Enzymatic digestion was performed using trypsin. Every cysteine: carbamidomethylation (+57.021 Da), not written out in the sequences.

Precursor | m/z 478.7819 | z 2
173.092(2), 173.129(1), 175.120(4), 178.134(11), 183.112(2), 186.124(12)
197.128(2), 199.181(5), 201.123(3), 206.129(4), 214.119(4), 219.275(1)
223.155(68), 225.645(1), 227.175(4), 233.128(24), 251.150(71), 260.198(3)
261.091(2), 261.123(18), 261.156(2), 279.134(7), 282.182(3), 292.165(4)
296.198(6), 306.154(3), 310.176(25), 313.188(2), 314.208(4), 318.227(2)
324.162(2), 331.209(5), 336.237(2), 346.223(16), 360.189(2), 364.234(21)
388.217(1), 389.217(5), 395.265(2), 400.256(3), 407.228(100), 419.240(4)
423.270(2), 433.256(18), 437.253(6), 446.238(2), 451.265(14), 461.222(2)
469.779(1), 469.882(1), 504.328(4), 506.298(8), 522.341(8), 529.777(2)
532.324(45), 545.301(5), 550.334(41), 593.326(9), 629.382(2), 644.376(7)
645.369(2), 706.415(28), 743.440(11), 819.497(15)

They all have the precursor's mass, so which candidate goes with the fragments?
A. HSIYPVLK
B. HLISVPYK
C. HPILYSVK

B; HLISVPYK. Matched ions (b and y): 2 for A, 10 for B and 1 for C.

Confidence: confident, 99%
Fragment annotation:
| m/z | ion |
|---|---|
| 173.13 | IS-CO internal |
| 183.11 | IS-H2O internal |
| 197.13 | VP internal |
| 199.18 | LI-CO internal |
| 201.12 | IS internal |
| 223.16 | a2 |
| 227.18 | LI internal |
| 233.13 | PY-CO internal |
| 251.15 | b2 |
| 261.12 | PY internal |
| 292.17 | y2-H2O |
| 296.20 | LIS-H2O internal |
| 310.18 | y2 |
| 314.21 | LIS internal |
| 336.24 | a3 |
| 346.22 | b3-H2O |
| 360.19 | VPY internal |
| 364.23 | b3 |
| 389.22 | y3-H2O |
| 407.23 | y3 |
| 423.27 | a4 |
| 433.26 | b4-H2O |
| 451.27 | b4 |
| 469.78 | p-H2O^2+ |
| 506.30 | y4 |
| 522.34 | a5 |
| 532.32 | b5-H2O |
| 550.33 | b5 |
| 593.33 | y5 |
| 629.38 | b6-H2O |
| 706.42 | y6 |
| 819.50 | y7 |